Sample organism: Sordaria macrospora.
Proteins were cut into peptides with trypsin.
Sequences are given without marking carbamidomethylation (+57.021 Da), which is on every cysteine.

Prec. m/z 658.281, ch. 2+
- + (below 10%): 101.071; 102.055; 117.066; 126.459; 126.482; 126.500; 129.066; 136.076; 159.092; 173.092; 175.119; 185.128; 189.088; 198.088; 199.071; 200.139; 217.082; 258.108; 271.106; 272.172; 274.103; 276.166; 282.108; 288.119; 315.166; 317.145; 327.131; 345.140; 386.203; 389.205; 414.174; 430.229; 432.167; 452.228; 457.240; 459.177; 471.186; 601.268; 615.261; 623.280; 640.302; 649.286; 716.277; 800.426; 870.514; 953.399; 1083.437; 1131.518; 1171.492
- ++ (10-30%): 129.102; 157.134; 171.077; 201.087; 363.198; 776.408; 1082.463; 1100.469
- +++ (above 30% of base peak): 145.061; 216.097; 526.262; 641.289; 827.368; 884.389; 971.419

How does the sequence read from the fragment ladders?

The 2+ precursor ion, m/z 658.281, has neutral mass 1314.547 Da.

y ladder, starting at 19.018 for water plus a proton, read from the C-terminus:
y1 175.119: +156.101 = R
y2 276.166: +101.047 = T
y3 363.198: +87.032 = S
y4 526.262: +163.064 = Y
y5 641.289: +115.027 = D
y6 827.368: +186.079 = W
y7 884.389: +57.021 = G
y8 971.419: +87.030 = S
y9 1100.469: +129.050 = E
y10 1171.492: +71.023 = A
Delta (MH+ - last y): 144.06 = perhaps G + S (order unknown)

b ladder (N-terminus first), start = proton (1.007):
b2 145.061: +144.054 = perhaps G + S (order unknown)
b3 216.097: +71.036 = A
b4 345.140: +129.043 = E
b5 432.167: +87.027 = S

From these steps alone: {144.054}AESGWDYSTR.

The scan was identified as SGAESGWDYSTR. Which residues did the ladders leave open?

144.054 = SG (calculated 144.053)
The peptide's calculated mass is 1314.548 Da.

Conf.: almost certain
Ions assigned: {"175.119": "y1", "276.166": "y2", "363.198": "y3", "526.262": "y4", "641.289": "y5", "827.368": "y6", "884.389": "y7", "971.419": "y8", "1100.469": "y9", "1171.492": "y10", "145.061": "b2", "216.097": "b3", "345.140": "b4", "432.167": "b5", "623.280": "y5-H2O", "1082.463": "y9-H2O", "1083.437": "y9-NH3", "198.088": "b3-H2O", "327.131": "b4-H2O", "471.186": "b6-H2O", "117.066": "a2", "317.145": "a4", "101.071": "internal-GA-CO", "129.066": "internal-GA", "171.077": "internal-ST-H2O", "173.092": "internal-AE-CO", "189.088": "internal-ST", "199.071": "internal-ES-H2O", "201.087": "internal-AE", "217.082": "internal-ES", "258.108": "internal-GAE", "274.103": "internal-ESG", "288.119": "internal-AES", "102.055": "imm E", "136.076": "imm Y", "159.092": "imm W"}